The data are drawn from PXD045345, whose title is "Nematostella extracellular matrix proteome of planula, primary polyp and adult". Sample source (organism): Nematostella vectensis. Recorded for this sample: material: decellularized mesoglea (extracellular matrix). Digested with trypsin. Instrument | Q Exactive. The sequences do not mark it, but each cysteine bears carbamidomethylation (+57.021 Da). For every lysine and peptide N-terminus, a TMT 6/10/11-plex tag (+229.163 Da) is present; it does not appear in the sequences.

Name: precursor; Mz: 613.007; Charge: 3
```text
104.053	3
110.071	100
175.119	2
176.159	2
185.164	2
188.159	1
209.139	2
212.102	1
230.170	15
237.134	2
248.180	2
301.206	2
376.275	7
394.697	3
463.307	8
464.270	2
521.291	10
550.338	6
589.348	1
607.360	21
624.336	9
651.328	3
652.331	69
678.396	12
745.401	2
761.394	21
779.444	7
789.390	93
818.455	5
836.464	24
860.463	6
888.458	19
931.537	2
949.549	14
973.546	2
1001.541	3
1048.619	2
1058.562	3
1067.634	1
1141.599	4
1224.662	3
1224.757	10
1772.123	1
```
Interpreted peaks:
ion	m/z
y1	376.275
y2	463.307
y3	550.338
y4	607.360
y5	678.396
y6	779.444
y7	836.464
y8	949.549
y9	1048.619
b1	301.206
b2	464.270
b3	521.291
b4	652.331
b5	789.390
b6	888.458
b7	1001.541
b8	1058.562
y4-H2O	589.348
y7-H2O	818.455
y8-H2O	931.537
b9-H2O	1141.599
a4	624.336
a5	761.394
a6	860.463
a7	973.546
int(HV-CO)	209.139
int(HV)	237.134
imm. M	104.053
imm. H	110.071
intact tag	230.170
Putative peptide: AYGMHVIGTAGSSK (very strong)
Modifications: only the fixed ones
Molecular formula: C75[13C]8H135N19[15N]2O23S
Theoretical neutral mass: 1835.9969 Da
Backbone bonds with an ion: 13 of 13
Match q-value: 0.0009
Protein: Enoyl reductase (ER) domain-containing protein (NEMVEDRAFT_v1g130055, A7SSL9)
Species: Nematostella vectensis
Observed mass: 1835.999 Da